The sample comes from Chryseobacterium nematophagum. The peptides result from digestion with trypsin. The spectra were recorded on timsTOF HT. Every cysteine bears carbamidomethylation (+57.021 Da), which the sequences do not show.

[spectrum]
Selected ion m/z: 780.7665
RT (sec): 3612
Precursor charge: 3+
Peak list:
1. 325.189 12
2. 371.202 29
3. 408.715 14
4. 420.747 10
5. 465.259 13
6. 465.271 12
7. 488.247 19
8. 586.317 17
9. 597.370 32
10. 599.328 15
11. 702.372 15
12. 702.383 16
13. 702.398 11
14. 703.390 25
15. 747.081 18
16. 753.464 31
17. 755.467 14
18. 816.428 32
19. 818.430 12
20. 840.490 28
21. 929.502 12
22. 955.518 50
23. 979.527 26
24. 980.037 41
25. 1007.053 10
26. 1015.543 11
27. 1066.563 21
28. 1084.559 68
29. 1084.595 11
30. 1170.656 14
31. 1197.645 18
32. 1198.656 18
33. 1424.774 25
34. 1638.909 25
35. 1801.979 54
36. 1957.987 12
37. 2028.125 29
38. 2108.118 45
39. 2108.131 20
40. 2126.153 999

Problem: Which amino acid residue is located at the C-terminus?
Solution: Lysine, i.e. K.

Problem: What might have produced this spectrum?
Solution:
- TLPAGVYTLNLLEDSGVIISHK	almost certain, 99%

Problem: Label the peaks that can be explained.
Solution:
- y3, 371.202
- y5, 597.370
- y7, 753.464
- y8, 840.490
- y8^2, 420.747
- y9, 955.518
- y10, 1084.559
- y11, 1197.645
- y11^2, 599.328
- y13, 1424.774
- y15, 1638.909
- y16, 1801.979
- y18^2, 979.527
- y20, 2126.153
- y21^3, 747.081
- b7, 702.383
- y10-H2O, 1066.563
- y20-H2O, 2108.131
- PAGV internal, 325.189
- PAGVY internal, 488.247
- y18^2 iso1, 980.037
- y11 iso1, 1198.656